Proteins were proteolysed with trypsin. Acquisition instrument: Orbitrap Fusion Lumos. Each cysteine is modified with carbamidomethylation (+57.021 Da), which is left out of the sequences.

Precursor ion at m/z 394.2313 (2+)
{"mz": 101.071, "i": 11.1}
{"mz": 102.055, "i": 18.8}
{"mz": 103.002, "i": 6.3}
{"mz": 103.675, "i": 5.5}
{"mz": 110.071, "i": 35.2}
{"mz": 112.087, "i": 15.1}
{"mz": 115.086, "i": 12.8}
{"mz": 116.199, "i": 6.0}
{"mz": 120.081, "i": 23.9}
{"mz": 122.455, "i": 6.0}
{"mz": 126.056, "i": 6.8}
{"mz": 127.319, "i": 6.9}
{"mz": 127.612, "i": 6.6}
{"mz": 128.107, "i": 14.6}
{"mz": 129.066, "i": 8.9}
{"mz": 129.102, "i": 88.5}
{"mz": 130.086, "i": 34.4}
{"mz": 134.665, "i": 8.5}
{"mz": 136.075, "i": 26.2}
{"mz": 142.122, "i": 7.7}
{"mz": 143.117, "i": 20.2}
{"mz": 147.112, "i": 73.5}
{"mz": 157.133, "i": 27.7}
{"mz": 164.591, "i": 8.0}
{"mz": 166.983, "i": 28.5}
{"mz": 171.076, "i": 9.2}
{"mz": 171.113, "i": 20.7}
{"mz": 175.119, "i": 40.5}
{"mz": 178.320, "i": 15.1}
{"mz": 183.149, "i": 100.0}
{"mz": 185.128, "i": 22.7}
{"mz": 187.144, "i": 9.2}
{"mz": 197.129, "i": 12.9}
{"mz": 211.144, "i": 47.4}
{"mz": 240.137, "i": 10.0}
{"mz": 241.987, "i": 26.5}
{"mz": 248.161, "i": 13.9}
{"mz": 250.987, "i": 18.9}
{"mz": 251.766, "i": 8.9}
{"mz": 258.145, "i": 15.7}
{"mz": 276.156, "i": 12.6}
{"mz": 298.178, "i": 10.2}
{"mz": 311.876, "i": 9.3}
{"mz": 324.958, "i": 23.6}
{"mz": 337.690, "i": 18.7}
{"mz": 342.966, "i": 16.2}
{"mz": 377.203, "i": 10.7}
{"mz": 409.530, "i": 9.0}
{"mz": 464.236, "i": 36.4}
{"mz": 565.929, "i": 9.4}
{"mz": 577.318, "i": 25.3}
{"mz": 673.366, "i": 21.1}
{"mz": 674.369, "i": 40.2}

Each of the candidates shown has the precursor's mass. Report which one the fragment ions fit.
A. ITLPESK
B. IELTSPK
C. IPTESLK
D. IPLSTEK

Answer: D

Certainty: confident
Explained peaks:
- 147.112: y1
- 276.156: y2
- 377.203: y3
- 464.236: y4
- 577.318: y5
- 674.369: y6
- 337.690: y6^2
- 211.144: b2
- 129.102: y1-H2O
- 130.086: y1-NH3
- 258.145: y2-H2O
- 183.149: a2
- 298.178: PLS internal
- 102.055: imm(E)